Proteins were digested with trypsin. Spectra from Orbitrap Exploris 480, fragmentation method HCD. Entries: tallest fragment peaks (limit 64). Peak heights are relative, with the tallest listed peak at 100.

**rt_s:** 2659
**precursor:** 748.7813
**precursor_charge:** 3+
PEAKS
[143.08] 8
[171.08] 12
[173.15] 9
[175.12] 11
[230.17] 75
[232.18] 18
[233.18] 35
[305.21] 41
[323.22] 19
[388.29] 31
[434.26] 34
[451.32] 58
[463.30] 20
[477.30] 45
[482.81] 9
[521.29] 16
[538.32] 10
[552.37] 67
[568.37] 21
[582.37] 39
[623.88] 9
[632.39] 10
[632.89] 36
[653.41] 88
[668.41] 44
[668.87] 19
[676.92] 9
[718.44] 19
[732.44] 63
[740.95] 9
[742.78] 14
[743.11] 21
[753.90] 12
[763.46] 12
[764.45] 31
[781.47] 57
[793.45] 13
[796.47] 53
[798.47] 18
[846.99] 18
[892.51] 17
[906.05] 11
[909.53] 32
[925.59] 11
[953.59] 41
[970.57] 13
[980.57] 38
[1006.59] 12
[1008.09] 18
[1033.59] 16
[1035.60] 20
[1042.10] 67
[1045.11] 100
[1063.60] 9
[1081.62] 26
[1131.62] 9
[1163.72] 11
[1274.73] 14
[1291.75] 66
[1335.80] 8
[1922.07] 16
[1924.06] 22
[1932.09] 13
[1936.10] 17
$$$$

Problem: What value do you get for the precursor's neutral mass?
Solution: A neutral mass of 2243.322 Da follows from (m/z − 1.00728) × 3.

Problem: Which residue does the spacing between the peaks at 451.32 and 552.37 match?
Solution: The gap amounts to 101.05; the matching residue is threonine (T) at residue mass 101.05.

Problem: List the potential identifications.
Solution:
1) (+304.21)-ESK(+304.21)PLTAQQTTK(+304.21)	0.99

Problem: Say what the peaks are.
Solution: intact tag 305.21, b1 434.26, y1 451.32, b3^2 477.30, b2 521.29, y2 552.37, b5^2 582.37, b6-H2O^2 623.88, b6^2 632.89, y3 653.41, b7^2 668.41, b8^2 732.44, prec-H2O^3 742.78, prec-NH3^3 743.11, y4-H2O 763.46, y4-NH3 764.45, y4 781.47, b9^2 796.47, b10^2 846.99, y5-NH3 892.51, y11^2 906.05, y5 909.53, a3 925.59, b3 953.59, y6 980.57, y7-H2O 1063.60, y7 1081.62, b5 1163.72, y9-NH3 1274.73, y9 1291.75, b7 1335.80

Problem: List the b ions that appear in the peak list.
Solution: b1, b2, b3, b5, b6, b7, b8, b9 and b10.

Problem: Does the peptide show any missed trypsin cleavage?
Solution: The peptide contains none.

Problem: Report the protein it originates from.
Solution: Fibronectin (FN1, P02751), residues 985 to 996.